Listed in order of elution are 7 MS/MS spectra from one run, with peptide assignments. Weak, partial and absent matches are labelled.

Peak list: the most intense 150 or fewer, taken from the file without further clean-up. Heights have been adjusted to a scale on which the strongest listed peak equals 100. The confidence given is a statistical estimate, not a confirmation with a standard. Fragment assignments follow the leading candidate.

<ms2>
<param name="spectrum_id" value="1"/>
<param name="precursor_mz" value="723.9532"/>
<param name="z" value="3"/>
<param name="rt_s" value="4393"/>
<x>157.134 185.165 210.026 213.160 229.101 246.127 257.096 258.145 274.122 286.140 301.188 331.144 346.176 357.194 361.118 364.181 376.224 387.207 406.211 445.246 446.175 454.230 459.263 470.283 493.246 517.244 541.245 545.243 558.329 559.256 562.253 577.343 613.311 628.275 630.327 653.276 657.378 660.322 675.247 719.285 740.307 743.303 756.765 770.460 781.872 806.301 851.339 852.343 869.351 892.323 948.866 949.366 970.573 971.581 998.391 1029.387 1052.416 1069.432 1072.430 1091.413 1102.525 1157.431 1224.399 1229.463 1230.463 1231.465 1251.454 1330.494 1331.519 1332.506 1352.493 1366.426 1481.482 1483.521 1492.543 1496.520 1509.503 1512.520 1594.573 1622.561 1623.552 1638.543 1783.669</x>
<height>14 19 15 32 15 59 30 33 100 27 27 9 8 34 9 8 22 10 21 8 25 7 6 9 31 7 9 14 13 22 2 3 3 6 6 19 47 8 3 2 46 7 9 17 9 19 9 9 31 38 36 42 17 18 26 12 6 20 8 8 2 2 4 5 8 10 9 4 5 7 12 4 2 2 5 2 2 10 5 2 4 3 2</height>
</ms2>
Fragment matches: 406.211 y3, 493.246 y4, 653.276 y5, 740.307 y6, 869.351 y7, 1091.413 y9, 1251.454 y10, 1352.493 y11, 1512.520 y12, 756.765 y12²⁺, 806.301 y13²⁺, 892.323 y15²⁺, 948.866 y16²⁺, 274.122 b2, 387.207 b3, 559.256 b5, 258.145 y2-NH3, 851.339 y7-H2O, 1594.573 y13-NH3, 541.245 b5-H2O, 246.127 a2, 286.140 int. LGD, 331.144 int. C(+57.02)LG, 949.366 y16²⁺ 13C
Putative peptide: LC(+57.02)LGDVC(+57.02)TC(+57.02)AEESC(+57.02)SMQK with a sodium ion in place of a proton (+21.982 Da); the site is not settled (confidence 90%)

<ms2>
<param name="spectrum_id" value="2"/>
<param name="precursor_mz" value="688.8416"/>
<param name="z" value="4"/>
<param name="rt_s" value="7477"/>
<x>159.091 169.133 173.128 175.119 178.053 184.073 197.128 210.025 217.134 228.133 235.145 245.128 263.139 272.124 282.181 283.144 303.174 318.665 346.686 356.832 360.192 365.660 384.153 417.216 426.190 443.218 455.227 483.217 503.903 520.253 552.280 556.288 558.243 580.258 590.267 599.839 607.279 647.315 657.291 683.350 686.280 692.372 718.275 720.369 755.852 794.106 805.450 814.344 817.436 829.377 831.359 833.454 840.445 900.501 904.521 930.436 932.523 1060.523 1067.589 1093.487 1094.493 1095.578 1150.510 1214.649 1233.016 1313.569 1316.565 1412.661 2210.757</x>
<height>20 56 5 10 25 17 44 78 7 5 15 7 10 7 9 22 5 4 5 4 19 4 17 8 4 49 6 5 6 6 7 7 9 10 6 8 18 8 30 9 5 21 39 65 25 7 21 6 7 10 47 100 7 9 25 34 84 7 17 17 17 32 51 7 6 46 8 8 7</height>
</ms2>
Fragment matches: 175.119 y1, 443.218 y3, 558.243 y4, 718.275 y5, 831.359 y6, 930.436 y7, 1093.487 y8, 1150.510 y9, 1313.569 y10, 657.291 y10²⁺, 1412.661 y11, 503.903 y12³⁺, 520.253 b4, 607.279 b5, 720.369 b6, 833.454 b7, 932.523 b8, 1095.578 b9, 426.190 y3-NH3, 814.344 y6-NH3, 590.267 b5-NH3, 692.372 a6, 904.521 a8, 1067.589 a9, 169.133 int. PV-CO, 197.128 int. PV, 217.134 int. FP-CO, 235.145 int. VY-CO, 245.128 int. FP, 263.139 int. VY, 360.192 int. PVY, 384.153 int. YGY, 417.216 int. PVYG, 1094.493 y8 13C
Putative peptide: SRFESILVYFPVYGYVIC(+57.02)DHMR with an M+1 precursor (confidence 99%)

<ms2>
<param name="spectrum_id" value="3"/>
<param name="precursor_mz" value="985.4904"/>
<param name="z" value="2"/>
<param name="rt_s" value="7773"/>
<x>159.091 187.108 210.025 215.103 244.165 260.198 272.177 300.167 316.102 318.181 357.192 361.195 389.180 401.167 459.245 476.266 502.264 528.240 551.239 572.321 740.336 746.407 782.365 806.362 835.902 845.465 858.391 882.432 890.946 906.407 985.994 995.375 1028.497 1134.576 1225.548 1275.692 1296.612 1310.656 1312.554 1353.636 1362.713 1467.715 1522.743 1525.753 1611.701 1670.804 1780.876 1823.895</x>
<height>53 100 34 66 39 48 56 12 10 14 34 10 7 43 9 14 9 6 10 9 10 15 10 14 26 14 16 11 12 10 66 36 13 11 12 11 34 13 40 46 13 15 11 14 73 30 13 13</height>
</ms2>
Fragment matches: 260.198 y2, 882.432 y8, 1296.612 y12, 1353.636 y13, 1670.804 y16, 835.902 y16²⁺, 300.167 b2, 357.192 b3, 1611.701 b15, 1823.895 b17, 272.177 a2, 318.181 int. LGF, 401.167 int. EGDV, 159.091 imm(W)
Putative peptide: WLGFLGPVMSAEEGDVIK and a sodium ion in place of a proton (+21.982 Da), position not fixed by the fragments (confidence 40%)

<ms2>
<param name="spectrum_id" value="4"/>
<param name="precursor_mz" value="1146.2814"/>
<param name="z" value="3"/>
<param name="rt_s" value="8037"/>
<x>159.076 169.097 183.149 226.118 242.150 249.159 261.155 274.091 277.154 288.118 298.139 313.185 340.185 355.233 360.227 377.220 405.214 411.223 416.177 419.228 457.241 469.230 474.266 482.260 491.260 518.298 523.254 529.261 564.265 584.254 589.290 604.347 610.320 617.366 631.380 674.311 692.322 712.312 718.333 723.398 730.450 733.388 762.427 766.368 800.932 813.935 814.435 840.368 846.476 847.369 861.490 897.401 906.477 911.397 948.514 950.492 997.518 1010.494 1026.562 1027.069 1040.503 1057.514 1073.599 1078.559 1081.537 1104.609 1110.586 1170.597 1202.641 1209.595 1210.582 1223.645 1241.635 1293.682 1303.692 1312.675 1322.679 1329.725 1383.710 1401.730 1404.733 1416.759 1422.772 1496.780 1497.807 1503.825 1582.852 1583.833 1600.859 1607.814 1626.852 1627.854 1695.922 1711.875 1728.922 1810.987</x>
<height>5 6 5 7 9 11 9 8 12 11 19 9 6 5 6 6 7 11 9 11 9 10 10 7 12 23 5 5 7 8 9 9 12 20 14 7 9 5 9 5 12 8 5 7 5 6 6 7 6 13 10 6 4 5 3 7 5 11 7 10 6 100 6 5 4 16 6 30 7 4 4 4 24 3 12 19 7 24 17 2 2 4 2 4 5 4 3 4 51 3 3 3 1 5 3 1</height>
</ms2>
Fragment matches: 474.266 y4, 589.290 y5, 718.333 y6, 847.369 y7, 1057.514 y9, 529.261 y9²⁺, 1170.597 y10, 1241.635 y11, 1312.675 y12, 1383.710 y13, 1496.780 y14, 242.150 b3, 405.214 b4, 518.298 b5, 617.366 b6, 730.450 b7, 861.490 b8, 1104.609 b10, 1329.725 b12, 1497.807 b14, 1626.852 b15, 813.935 b15²⁺, 1810.987 b17, 1026.562 b19²⁺, 457.241 y4-NH3, 1607.814 y15-NH3, 377.220 a4, 169.097 int. PA, 226.118 int. PQ, 249.159 int. YL-CO, 277.154 int. YL, 298.139 int. PAE, 313.185 int. LAQ, 340.185 int. PIE, 411.223 int. PAEL, 419.228 int. AAYL, 469.230 int. PIEE, 482.260 int. PAELA, 523.254 int. PQPAE, 584.254 int. PIEED, 610.320 int. PAELAQ, 712.312 int. PIEEDQ, 814.435 b15²⁺ 13C, 1027.069 b19²⁺ 13C, 1627.854 b15 13C
Putative peptide: VAAYLVLMKDPQPAELAQLAAALPIEEDQQAK with an M+2 precursor (confidence 99%)

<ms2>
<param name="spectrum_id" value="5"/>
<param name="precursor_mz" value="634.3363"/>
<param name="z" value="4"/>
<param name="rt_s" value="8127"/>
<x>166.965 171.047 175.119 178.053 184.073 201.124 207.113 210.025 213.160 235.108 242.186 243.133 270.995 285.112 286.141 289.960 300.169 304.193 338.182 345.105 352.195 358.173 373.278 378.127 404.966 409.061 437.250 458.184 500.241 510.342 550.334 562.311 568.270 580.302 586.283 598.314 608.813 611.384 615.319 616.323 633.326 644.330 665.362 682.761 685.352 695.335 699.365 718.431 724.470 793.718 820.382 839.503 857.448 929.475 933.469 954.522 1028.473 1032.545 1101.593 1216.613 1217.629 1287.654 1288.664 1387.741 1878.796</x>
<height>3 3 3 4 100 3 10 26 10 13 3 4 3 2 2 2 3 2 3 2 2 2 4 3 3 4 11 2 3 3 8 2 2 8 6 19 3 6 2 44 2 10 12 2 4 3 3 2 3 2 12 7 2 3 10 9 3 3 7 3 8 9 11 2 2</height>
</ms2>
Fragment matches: 373.278 y3, 510.342 y4, 611.384 y5, 724.470 y6, 839.503 y7, 954.522 y8, 1101.593 y9, 1216.613 y10, 608.813 y10²⁺, 1287.654 y11, 644.330 y11²⁺, 235.108 b2, 820.382 b7, 933.469 b8, 1032.545 b9, 242.186 y2-H2O, 685.352 y12-NH3²⁺, 207.113 a2, 286.141 int. VAD, 345.105 int. NDD, 352.195 int. LTH, 358.173 int. KND, 378.127 int. DFD, 458.184 int. NDDL, 1288.664 y11 13C
Putative peptide: SFLKNDDLVIVADFDDLTHLLK with an M+3 precursor (confidence 90%)

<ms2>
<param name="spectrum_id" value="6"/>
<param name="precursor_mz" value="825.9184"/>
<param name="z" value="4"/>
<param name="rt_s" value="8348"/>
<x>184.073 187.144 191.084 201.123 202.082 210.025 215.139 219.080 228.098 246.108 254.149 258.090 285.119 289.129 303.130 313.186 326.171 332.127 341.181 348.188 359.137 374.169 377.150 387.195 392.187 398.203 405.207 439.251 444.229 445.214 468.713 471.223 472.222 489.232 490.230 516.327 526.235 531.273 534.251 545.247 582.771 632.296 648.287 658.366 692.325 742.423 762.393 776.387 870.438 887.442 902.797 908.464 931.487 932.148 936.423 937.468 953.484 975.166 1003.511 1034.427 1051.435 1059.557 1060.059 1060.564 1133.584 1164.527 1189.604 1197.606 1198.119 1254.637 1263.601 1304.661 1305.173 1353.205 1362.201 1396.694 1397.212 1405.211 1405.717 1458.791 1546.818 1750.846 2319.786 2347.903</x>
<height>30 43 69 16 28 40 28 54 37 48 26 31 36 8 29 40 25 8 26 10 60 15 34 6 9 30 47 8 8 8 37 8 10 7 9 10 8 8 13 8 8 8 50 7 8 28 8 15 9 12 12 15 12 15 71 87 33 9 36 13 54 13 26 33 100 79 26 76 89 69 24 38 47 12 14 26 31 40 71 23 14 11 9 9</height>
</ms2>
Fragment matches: 348.188 y3, 405.207 y4, 534.251 y5, 648.287 y6, 776.387 y7, 936.423 y8, 468.713 y8²⁺, 1051.435 y9, 526.235 y9²⁺, 1164.527 y10, 582.771 y10²⁺, 1263.601 y11, 632.296 y11²⁺, 953.484 y16²⁺, 1059.557 y18²⁺, 1197.606 y20²⁺, 1304.661 y22²⁺, 1405.211 y24²⁺, 219.080 b2, 377.150 b4, 490.230 b5, 387.195 y4-H2O, 1034.427 y9-NH3, 1353.205 y23-NH3²⁺, 1396.694 y24-NH3²⁺, 258.090 b3-H2O, 359.137 b4-H2O, 472.222 b5-H2O, 887.442 b9-H2O, 191.084 a2, 184.073 int. SN-H2O, 187.144 int. TI-CO, 201.123 int. IS, 202.082 int. SN, 215.139 int. TI, 228.098 int. SGT-H2O, 246.108 int. SGT, 285.119 int. SNT-H2O, 303.130 int. SNT, 374.169 int. PFE, 516.327 int. FLVR, 1060.059 y18²⁺ 13C, 1060.564 y18²⁺ 13C2, 1305.173 y22²⁺ 13C, 1405.717 y24²⁺ 13C
Putative peptide: MSGTISNTLEFLVRPFEIVLDC(+57.02)KNEGNSK with an M+2 precursor (confidence 98%)

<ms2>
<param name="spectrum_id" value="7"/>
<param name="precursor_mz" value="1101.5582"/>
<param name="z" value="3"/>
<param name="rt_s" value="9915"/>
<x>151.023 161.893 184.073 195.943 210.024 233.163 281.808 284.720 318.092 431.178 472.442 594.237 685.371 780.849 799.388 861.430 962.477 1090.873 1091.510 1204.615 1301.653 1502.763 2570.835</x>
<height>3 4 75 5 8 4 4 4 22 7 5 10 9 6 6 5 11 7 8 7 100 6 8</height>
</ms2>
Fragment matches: 685.371 y5, 962.477 y7, 1091.510 y8, 1204.615 y9, 1301.653 y10, 318.092 b3, 431.178 b4, 594.237 b5
Putative peptide: DSDLYLTENFLQFLTSLPLEYNYALYR with an M+1 precursor (confidence 85%); or DSDLYLTEN(+0.98)FLQFLTSLPLEYNYALYR (confidence 5%)
The extra dalton could be deamidation or an isotope peak.

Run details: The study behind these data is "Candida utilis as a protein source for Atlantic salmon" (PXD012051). Material from Salmo salar was analysed. The sample: material: blood plasma. Digested with trypsin. Data acquired on Q Exactive.